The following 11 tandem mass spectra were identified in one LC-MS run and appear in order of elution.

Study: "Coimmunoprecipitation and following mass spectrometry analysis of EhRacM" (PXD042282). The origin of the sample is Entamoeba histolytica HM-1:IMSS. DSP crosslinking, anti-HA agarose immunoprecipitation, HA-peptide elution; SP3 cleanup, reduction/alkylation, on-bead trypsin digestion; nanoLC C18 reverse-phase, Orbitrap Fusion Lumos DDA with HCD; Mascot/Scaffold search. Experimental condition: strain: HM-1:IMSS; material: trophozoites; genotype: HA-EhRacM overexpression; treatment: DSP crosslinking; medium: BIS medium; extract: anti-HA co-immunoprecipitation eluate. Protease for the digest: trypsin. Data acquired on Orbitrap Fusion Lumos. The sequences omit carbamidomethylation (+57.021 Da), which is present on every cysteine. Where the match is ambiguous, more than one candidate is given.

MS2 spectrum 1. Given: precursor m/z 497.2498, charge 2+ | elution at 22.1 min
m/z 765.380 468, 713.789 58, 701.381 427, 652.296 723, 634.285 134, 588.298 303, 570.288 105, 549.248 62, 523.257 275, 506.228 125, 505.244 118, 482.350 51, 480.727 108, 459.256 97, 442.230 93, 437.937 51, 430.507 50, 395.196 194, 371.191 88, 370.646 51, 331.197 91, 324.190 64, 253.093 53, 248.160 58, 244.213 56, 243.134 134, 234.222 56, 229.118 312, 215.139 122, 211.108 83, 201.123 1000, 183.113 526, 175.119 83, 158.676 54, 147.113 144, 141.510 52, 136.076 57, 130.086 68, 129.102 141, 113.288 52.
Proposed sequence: EVIEQM[Oxidation]TK
Conf.: secure
Peak identities: y1 at 147.113, y2 at 248.160, y3 at 395.196, y4 at 523.257, y5 at 652.296, y6 at 765.380, b2 at 229.118, y1-18 at 129.102, y1-17 at 130.086, y3-64 at 331.197, y4-64 at 459.256, y4-18 at 505.244, y4-17 at 506.228, y5-64 at 588.298, y5-18 at 634.285, y6-64 at 701.381, b2-18 at 211.108, b3-18 at 324.190, a2 at 201.123, int IE-28 at 215.139, int IE at 243.134, int IEQ at 371.191

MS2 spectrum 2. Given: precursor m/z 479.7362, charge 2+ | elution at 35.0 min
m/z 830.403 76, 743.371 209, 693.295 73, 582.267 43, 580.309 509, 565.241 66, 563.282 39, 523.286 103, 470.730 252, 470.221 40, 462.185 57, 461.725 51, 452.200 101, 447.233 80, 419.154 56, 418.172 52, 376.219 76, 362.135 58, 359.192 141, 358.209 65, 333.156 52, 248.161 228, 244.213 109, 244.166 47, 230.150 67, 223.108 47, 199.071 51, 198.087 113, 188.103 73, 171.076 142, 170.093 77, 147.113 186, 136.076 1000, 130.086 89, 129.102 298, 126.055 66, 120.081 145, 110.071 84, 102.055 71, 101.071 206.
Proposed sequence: QSYGFQTK
Conf.: secure
Peak identities: y1 at 147.113, y2 at 248.161, y3 at 376.219, y4 at 523.286, y5 at 580.309, y6 at 743.371, y7 at 830.403, y1-18 at 129.102, y1-17 at 130.086, y2-18 at 230.150, y3-18 at 358.209, y3-17 at 359.192, y5-17 at 563.282, b2-18 at 198.087, b2-17 at 199.071, b3-17 at 362.135, b4-18 at 418.172, b4-17 at 419.154, b5-18 at 565.241, b6-18 at 693.295, a1 at 101.071, a2 at 188.103, p-18^2 at 470.730, int GFQ at 333.156, immonium F at 120.081, immonium Y at 136.076

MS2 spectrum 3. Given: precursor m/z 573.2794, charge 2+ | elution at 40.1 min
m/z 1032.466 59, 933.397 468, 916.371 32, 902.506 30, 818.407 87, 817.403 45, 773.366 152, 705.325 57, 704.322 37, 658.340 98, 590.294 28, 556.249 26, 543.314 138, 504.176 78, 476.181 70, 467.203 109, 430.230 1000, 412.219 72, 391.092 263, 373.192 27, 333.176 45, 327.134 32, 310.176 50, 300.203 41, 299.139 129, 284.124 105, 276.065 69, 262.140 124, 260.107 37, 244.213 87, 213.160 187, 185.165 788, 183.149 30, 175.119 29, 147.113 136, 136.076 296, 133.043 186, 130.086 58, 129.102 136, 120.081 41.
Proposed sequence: LVCDDIPADK
Conf.: secure
Peak identities: y1 at 147.113, y2 at 262.140, y3 at 333.176, y4 at 430.230, y5 at 543.314, y6 at 658.340, y7 at 773.366, y8 at 933.397, y8^2 at 467.203, y9 at 1032.466, b2 at 213.160, b3 at 373.192, y1-18 at 129.102, y1-17 at 130.086, y4-18 at 412.219, y8-17 at 916.371, a2 at 185.165, int VC at 260.107, int CD at 276.065, int PAD at 284.124, int CDD at 391.092, int CDDI at 504.176, immonium C(cam) at 133.043

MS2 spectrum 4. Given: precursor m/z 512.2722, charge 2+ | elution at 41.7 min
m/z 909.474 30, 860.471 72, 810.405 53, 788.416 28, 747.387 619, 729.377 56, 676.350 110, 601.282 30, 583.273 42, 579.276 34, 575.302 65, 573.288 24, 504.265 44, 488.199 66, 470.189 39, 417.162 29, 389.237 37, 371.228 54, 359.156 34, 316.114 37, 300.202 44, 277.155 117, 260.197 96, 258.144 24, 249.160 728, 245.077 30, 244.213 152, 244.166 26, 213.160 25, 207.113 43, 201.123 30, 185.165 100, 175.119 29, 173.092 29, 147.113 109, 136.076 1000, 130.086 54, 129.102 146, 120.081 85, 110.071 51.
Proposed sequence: YIATADELK
Conf.: secure
Peak identities: y1 at 147.113, y2 at 260.197, y3 at 389.237, y4 at 504.265, y5 at 575.302, y6 at 676.350, y7 at 747.387, y8 at 860.471, b2 at 277.155, y1-18 at 129.102, y1-17 at 130.086, y3-18 at 371.228, y7-18 at 729.377, a2 at 249.160, int AT at 173.092, int DE at 245.077, int ADE at 316.114, int ATAD at 359.156, int TADE at 417.162, immonium Y at 136.076

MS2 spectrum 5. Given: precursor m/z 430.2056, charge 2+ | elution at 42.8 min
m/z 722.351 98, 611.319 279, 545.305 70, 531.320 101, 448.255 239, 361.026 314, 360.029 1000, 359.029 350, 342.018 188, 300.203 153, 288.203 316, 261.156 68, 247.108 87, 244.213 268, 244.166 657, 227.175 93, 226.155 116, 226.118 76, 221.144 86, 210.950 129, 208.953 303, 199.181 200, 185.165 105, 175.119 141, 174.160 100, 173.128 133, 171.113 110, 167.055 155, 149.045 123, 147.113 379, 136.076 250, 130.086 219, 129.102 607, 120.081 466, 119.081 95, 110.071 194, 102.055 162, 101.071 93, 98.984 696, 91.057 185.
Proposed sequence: M[Oxidation]TYGFPK
Conf.: secure
Peak identities: y1 at 147.113, y2 at 244.166, y4 at 448.255, y5 at 611.319, y1-18 at 129.102, y1-17 at 130.086, y2-18 at 226.155, immonium F at 120.081, immonium Y at 136.076

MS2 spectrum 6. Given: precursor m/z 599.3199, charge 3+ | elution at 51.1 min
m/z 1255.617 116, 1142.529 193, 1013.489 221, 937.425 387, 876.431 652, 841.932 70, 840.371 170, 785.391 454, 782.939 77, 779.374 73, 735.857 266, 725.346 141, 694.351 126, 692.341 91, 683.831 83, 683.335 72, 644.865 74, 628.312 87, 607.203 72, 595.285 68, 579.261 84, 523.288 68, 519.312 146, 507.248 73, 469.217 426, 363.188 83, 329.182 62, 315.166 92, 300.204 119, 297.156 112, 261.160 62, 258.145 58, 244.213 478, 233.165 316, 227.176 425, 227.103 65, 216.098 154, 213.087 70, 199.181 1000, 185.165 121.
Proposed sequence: IIVSQIEHPSISESEK
Conf.: secure
Peak identities: y3 at 363.188, y5 at 579.261, y6 at 692.341, y7 at 779.374, y8 at 876.431, y9 at 1013.489, y9^2 at 507.248, y10 at 1142.529, y11 at 1255.617, y11^2 at 628.312, y13^2 at 735.857, y14^2 at 785.391, y15^2 at 841.932, b2 at 227.176, y2-18 at 258.145, y12-18^2 at 683.335, y12-17^2 at 683.831, a2 at 199.181, int SQ at 216.098, int VSQ-18 at 297.156, int VSQ at 315.166, int SQI at 329.182

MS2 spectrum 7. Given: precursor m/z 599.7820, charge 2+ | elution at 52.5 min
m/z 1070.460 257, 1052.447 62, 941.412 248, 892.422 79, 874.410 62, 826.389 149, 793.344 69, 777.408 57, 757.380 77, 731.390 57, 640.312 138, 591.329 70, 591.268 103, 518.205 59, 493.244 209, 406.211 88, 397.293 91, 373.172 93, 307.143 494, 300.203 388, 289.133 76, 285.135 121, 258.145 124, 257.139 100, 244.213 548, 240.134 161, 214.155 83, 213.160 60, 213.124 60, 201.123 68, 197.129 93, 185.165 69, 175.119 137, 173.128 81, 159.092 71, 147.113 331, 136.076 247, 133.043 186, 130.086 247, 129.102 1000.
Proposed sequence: KEDWFSVCK
Conf.: secure
Peak identities: y1 at 147.113, y2 at 307.143, y3 at 406.211, y4 at 493.244, y5 at 640.312, y6 at 826.389, y7 at 941.412, y8 at 1070.460, b2 at 258.145, b3 at 373.172, b6 at 793.344, b7 at 892.422, b8 at 1052.447, y1-18 at 129.102, y1-17 at 130.086, y2-18 at 289.133, b2-18 at 240.134, b7-18 at 874.410, p-17^2 at 591.268, immonium C(cam) at 133.043, immonium W at 159.092

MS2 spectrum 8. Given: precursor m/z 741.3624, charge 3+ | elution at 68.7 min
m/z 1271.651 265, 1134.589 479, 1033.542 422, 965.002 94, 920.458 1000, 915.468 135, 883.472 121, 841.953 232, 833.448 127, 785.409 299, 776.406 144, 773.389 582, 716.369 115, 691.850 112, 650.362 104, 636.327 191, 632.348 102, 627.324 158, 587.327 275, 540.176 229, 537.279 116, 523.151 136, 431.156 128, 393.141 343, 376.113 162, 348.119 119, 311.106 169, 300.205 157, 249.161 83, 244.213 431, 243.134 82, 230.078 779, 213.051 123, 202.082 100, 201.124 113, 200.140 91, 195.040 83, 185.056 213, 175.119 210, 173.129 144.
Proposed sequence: DNYM[Oxidation]IGLQHTIFGEGNLQR
Conf.: secure
Peak identities: y1 at 175.119, y5 at 587.327, y6 at 716.369, y7 at 773.389, y8 at 920.458, y9 at 1033.542, y10 at 1134.589, y11 at 1271.651, y11^2 at 636.327, y14^2 at 785.409, y15^2 at 841.953, y16^2 at 915.468, b2 at 230.078, b3 at 393.141, b4 at 540.176, y11-18^2 at 627.324, y12-17^2 at 691.850, y14-18^2 at 776.406, y16-64^2 at 883.472, b2-17 at 213.051, b3-17 at 376.113, b4-17 at 523.151, a2 at 202.082, int YM[Oxidation] at 311.106

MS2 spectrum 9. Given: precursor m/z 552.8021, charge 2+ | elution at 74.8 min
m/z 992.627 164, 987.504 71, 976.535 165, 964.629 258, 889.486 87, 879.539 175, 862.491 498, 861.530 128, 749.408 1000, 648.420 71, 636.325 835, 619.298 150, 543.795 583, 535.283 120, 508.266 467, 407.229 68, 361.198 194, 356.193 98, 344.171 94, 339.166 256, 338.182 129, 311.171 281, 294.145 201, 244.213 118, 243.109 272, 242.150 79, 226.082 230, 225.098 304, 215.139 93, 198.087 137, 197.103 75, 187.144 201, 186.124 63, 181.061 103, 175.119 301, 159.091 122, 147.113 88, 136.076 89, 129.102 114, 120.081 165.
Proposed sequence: QNILQFWR
Conf.: secure
Peak identities: y1 at 175.119, y2 at 361.198, y3 at 508.266, y4 at 636.325, y5 at 749.408, y6 at 862.491, y7 at 976.535, b2 at 243.109, b3 at 356.193, y2-17 at 344.171, y4-17 at 619.298, b2-18 at 225.098, b2-17 at 226.082, b3-18 at 338.182, b3-17 at 339.166, p-18^2 at 543.795, int LQ at 242.150, immonium F at 120.081, immonium W at 159.091

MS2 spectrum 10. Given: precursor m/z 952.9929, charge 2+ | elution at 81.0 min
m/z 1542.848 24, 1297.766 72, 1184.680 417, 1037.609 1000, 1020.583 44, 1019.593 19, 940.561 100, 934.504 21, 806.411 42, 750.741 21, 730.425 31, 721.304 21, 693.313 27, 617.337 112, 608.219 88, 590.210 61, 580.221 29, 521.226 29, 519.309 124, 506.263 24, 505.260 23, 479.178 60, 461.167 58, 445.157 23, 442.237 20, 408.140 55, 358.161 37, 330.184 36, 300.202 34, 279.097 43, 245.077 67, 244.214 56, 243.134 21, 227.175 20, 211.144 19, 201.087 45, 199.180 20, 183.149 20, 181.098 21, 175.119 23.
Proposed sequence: EAYDEIFPPLIGGVQTR
Conf.: secure
Peak identities: y1 at 175.119, y6 at 617.337, y7 at 730.425, y9 at 940.561, y10 at 1037.609, y10^2 at 519.309, y11 at 1184.680, y12 at 1297.766, b2 at 201.087, b4 at 479.178, b5 at 608.219, b6 at 721.304, y10-18 at 1019.593, y10-17 at 1020.583, b4-18 at 461.167, b5-18 at 590.210, a5 at 580.221, a6 at 693.313, int PL-28 at 183.149, int LI-28 at 199.180, int PL at 211.144, int LI at 227.175, int EI at 243.134, int DE at 245.077, int YD at 279.097, int DEI at 358.161, int YDE at 408.140, int YDEI at 521.226

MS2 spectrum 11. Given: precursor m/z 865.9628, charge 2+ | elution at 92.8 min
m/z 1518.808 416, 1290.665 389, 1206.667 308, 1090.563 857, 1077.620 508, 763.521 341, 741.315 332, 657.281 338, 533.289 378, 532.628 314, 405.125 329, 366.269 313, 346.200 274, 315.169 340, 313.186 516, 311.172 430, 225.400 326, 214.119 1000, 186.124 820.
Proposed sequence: NVVQTVIDTLDSLEGK
Conf.: probable
Peak identities: y5 at 533.289, y10 at 1090.563, y12 at 1290.665, b2 at 214.119, b3 at 313.186, y3-18 at 315.169, a2 at 186.124